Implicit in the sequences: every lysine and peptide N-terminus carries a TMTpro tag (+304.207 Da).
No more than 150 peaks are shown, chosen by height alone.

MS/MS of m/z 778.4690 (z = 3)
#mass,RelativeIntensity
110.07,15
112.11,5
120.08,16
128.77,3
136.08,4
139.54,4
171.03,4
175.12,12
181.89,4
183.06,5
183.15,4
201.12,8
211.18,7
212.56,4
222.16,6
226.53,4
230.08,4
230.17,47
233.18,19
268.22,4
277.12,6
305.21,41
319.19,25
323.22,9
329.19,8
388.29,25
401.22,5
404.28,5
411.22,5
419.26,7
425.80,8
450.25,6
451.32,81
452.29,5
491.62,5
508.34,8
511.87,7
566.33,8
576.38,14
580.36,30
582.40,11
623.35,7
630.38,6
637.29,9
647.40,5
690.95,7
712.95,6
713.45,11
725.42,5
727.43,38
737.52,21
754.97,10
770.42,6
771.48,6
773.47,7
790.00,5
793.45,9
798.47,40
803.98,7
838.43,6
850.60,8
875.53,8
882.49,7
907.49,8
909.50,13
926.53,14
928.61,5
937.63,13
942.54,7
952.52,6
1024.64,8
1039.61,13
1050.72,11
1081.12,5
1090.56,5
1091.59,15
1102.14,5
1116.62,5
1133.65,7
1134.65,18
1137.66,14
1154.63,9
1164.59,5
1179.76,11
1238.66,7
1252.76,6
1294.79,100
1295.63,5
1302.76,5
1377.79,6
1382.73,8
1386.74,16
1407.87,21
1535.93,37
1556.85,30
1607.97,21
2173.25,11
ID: KISLEDIQAFEK, probability 99%
Molecular formula: C88[13C]21H180N18[15N]6O30
Monoisotopic mass: 2332.3824 Da
Precursor error: +1.2 ppm
Matched intensity: 45%
Backbone bonds with an ion: 11 of 11
Protein's organism: Mus musculus
Measured neutral mass: 2332.385 Da
Stretches of unproven order: none
Peak identities:
120.08  immonium F
201.12  int. IS
277.12  int. FE
305.21  tag ion
425.80  b2++
451.32  y1
580.36  y2
727.43  y3
737.52  b1
798.47  y4
803.98  b9++
850.60  b2
909.50  y5-NH3
926.53  y5
937.63  b3
1039.61  y6
1050.72  b4
1154.63  y7
1179.76  b5
1294.79  b6
1407.87  b7
1535.93  b8

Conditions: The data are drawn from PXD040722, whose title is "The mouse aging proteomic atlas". The sample was prepared from Mus musculus. Sample conditions: strain: C57BL/6J; genotype: wild type; mixed in run: ages 6, 15, 24 and 30 months. Enzymatic digestion was performed using trypsin. Acquired on Orbitrap Fusion Lumos.